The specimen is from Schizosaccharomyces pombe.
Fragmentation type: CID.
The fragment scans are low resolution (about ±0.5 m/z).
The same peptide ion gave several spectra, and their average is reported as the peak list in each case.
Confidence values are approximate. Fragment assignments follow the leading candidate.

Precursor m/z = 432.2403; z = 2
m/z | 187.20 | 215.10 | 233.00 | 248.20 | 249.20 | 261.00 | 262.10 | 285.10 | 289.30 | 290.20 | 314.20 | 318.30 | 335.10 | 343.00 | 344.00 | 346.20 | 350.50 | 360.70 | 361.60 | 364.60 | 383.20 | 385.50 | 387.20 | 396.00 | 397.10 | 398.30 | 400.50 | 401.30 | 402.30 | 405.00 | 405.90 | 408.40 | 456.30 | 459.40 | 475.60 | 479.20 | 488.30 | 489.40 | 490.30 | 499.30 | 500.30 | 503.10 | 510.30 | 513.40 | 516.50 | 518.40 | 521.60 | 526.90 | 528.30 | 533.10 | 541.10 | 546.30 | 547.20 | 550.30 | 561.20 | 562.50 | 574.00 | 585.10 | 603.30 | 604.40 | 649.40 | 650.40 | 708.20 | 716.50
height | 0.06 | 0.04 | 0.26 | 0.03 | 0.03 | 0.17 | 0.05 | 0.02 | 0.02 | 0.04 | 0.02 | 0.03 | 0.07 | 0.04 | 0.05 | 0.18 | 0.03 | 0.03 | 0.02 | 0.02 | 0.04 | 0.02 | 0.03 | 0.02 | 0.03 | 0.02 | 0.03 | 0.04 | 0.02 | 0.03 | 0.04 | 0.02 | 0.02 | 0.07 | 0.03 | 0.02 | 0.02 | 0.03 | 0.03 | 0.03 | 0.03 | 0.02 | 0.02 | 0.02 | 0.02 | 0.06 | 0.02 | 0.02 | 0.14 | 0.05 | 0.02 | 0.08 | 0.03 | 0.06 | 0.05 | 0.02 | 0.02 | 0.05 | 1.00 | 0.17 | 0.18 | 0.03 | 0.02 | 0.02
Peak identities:
* 289.30 = y2 +NR
* 346.20 = y3 +G
* 546.30 = y5 +SL
* 603.30 = y6 +G
* 716.50 = y7 +L
* 261.00 = b2 +FL
* 318.30 = b3 +G
* 518.40 = b5 +SL
* 528.30 = y5-H2O
* 387.20 = b4-H2O
* 500.30 = b5-H2O
* 233.00 = a2
* 290.20 = a3
* 547.20 = y5 iso1
* 604.40 = y6 iso1
Peptide: FLGSLGNR - 99%
Modified residues: none | Formula: C38H62N12O11 | Share of listed intensity explained: 57% | Bond coverage: 5 of 7 | Protein: Suppressor of glycerol defect protein 1 (sgd1, O13971)